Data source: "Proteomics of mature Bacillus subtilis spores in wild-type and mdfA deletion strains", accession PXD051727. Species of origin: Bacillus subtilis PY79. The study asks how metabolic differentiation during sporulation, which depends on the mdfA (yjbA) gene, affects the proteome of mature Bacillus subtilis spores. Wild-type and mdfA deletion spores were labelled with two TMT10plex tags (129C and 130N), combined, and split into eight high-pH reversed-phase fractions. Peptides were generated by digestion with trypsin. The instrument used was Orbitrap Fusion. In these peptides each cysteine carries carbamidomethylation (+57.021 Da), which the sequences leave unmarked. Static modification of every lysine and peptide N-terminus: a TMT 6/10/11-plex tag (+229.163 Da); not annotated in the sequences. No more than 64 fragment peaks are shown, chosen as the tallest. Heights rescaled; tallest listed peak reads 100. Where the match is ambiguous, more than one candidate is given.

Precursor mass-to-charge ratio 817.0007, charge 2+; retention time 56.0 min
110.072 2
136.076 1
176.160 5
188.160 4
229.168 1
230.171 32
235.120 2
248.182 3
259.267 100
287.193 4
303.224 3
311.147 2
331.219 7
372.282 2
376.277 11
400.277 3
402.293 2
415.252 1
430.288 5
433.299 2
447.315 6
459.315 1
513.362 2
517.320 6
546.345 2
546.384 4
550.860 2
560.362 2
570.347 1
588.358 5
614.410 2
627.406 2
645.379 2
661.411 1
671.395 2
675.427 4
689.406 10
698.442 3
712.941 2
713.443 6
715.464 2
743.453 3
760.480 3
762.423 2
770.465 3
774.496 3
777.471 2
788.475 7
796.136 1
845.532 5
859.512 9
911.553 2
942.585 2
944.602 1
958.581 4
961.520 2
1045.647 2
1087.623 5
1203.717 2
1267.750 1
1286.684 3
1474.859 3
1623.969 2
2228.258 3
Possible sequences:
1. TVSATVAVEVAK: 0.99
Mods: only the fixed ones
Monoisotopic mass: 1631.9864 Da
Bonds covered: 11 of 11
Precursor neutral mass: 1631.987 Da
Residues the ladder does not order: none
Peaks accounted for:
110.072 2 ?
136.076 1 ?
176.160 5 ?
188.160 4 ?
229.168 1 ?
230.171 32 cleaved tag
235.120 2 ?
248.182 3 ?
259.267 100 ?
287.193 4 ?
303.224 3 a(1)
311.147 2 ?
331.219 7 b(1)
372.282 2 ?
376.277 11 y(1)
400.277 3 ?
402.293 2 a(2)
415.252 1 ?
430.288 5 b(2)
433.299 2 ?
447.315 6 y(2)
459.315 1 ?
513.362 2 ?
517.320 6 b(3)
546.345 2 ?
546.384 4 y(3)
550.860 2 ?
560.362 2 a(4)
570.347 1 b(4)-H2O
588.358 5 b(4)
614.410 2 ?
627.406 2 ?
645.379 2 ?
661.411 1 a(5)
671.395 2 b(5)-H2O
675.427 4 y(4)
689.406 10 b(5)
698.442 3 ?
712.941 2 ?
713.443 6 ?
715.464 2 ?
743.453 3 ?
760.480 3 a(6)
762.423 2 ?
770.465 3 b(6)-H2O
774.496 3 y(5)
777.471 2 ?
788.475 7 b(6)
796.136 1 ?
845.532 5 y(6)
859.512 9 b(7)
911.553 2 ?
942.585 2 ?
944.602 1 y(7)
958.581 4 b(8)
961.520 2 ?
1045.647 2 y(8)
1087.623 5 b(9)
1203.717 2 y(10)
1267.750 1 ?
1286.684 3 ?
1474.859 3 ?
1623.969 2 ?
2228.258 3 ?